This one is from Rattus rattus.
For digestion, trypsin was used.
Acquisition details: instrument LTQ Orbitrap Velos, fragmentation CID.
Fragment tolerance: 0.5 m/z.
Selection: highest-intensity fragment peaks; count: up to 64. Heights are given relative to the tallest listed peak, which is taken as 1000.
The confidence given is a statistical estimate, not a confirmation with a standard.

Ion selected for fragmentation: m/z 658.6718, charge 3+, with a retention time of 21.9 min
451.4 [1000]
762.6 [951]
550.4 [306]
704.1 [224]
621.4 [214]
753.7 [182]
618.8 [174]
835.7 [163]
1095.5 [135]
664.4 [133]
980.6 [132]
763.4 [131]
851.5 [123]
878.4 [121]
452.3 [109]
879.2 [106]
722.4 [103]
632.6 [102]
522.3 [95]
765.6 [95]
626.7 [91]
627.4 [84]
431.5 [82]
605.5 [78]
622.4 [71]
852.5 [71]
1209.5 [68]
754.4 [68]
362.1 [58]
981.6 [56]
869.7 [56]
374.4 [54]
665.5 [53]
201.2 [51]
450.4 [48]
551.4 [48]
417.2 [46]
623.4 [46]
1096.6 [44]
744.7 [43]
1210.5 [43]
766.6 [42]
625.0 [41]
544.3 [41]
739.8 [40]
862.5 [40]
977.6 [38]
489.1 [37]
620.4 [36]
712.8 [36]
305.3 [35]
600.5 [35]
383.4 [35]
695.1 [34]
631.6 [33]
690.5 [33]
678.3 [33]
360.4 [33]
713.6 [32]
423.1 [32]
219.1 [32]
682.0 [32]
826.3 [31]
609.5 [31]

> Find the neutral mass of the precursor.
1972.994 Da, obtained as 3 × (m/z − 1.00728).

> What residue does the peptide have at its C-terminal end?
Lysine, K.

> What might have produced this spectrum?
1. (itraq8)-GC(cam)VTEEDNTNVK(itraq8): 99%

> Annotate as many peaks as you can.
[(383.4, "y4++"), (451.4, "y1+"), (452.3, "y1+ isotope"), (522.3, "b2+"), (550.4, "y2+"), (551.4, "y2+ isotope"), (621.4, "b3+"), (622.4, "b3+ isotope"), (626.7, "y8++"), (664.4, "y3+"), (665.5, "y3+ isotope"), (704.1, "b10-H2O++"), (722.4, "b4+"), (762.6, "b11++"), (765.6, "y4+"), (766.6, "y4+ isotope"), (851.5, "b5+"), (852.5, "b5+ isotope"), (862.5, "y5-NH3+"), (980.6, "b6+"), (981.6, "b6+ isotope"), (1095.5, "b7+"), (1096.6, "b7+ isotope"), (1209.5, "b8+"), (1210.5, "b8+ isotope")]

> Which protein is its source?
Ral GTPase-activating protein subunit alpha-2 (Ralgapa2, P86411, Rattus norvegicus), residues 494 to 505; the same sequence is also encoded elsewhere (other genes: 1).